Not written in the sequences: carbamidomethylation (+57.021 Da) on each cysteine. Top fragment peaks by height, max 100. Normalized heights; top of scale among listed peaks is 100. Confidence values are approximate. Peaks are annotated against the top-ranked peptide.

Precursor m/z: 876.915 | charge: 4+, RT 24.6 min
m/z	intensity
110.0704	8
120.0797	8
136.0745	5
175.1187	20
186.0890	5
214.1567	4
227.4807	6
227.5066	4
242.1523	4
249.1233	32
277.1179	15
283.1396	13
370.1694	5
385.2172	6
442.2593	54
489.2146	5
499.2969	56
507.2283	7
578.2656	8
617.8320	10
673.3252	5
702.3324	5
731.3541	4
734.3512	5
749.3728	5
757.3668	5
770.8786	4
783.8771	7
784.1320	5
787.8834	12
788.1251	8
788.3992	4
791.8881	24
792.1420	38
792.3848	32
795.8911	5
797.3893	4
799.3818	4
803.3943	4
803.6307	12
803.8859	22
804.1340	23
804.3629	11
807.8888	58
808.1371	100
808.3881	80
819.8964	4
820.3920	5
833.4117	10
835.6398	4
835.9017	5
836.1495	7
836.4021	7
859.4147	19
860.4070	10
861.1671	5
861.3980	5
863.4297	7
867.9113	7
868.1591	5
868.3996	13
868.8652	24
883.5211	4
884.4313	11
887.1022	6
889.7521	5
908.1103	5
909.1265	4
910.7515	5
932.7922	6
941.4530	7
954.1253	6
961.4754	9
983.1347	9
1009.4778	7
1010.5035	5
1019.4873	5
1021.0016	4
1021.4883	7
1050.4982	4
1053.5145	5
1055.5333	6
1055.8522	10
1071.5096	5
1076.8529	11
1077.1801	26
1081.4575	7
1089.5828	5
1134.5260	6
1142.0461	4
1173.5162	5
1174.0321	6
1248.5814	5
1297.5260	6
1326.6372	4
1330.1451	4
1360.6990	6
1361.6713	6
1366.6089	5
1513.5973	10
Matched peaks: 175.12 (y1 +R), 499.30 (y4 +PNI), 883.52 (y7 +LRD), 442.26 (y7^2+), 617.83 (y10^2+ +HVD), 819.90 (y13^2+ +M(+15.99)QE), 1009.48 (y16^2+ +HNQ), 673.33 (y16^3+), 702.33 (y17^3+ +S), 1134.53 (y18^2+ +Y), 799.38 (y19^3+ +Q), 884.43 (y22^3+ +GVV), 1361.67 (y23^2+ +A), 908.11 (y23^3+), 1076.85 (y28^3+), 807.89 (y28^4+), 277.12 (b2 +FE), 385.22 (y3-17), 803.89 (b15-18^2+), 804.36 (b15-17^2+), 861.40 (b16-17^2+), 249.12 (a2), 283.14 (int PGQ), 370.17 (int PGQS), 507.23 (int PGQSH), 578.27 (int PGQSHA), 110.07 (H immonium), 120.08 (F immonium), 136.07 (Y immonium), 808.14 (y28^4+ iso1), 808.39 (y28^4+ iso2), 820.39 (y13^2+ iso1), 1077.18 (y28^3+ iso1)
Proposed sequence: FEPGQSHAGVVQYSHNQM(+15.99)QEHVDLRDPNIR
Chance of being right: 90%
Alternatives: nothing close
PTMs: oxidation on M18 | Matched intensity: 54% | Measured neutral mass: 3503.631 Da

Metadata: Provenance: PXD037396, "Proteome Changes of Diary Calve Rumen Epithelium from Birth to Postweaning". The sample material stems from Bos taurus. Conditions of this sample: strain: Holstein; material: rumen epithelium. Enzymatic digestion was performed using trypsin. The fragmentation method was HCD, and the measurements were made on Q Exactive HF.